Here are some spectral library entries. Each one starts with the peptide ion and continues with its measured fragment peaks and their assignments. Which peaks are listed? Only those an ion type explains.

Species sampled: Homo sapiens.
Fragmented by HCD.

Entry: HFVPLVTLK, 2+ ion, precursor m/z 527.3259
147.113	35	y(1)
183.149	4	internal-PL-CO
185.165	12	internal-LV-CO
211.145	13	internal-PL
213.160	4	internal-LV
241.130	3	b(4) 2+
257.139	64	a(2)
260.197	23	y(2)
285.134	100	b(2)
310.213	16	internal-VPL
335.726	3	y(6) 2+
361.243	34	y(3)
366.192	63	b(3)-H2O
384.202	52	b(3)
388.727	10	b(7)-H2O 2+
409.280	5	internal-VPLV
411.260	14	internal-PLVT
460.311	8	y(4)
481.253	3	b(4)
524.343	9	internal-PLVTL
594.340	29	b(5)
665.412	3	a(6)
670.450	72	y(6)
693.407	29	b(6)
769.516	62	y(7)
776.439	17	b(7)-H2O
794.458	18	b(7)
907.542	5	b(8)
916.586	48	y(8)
Chance of being right: 0.99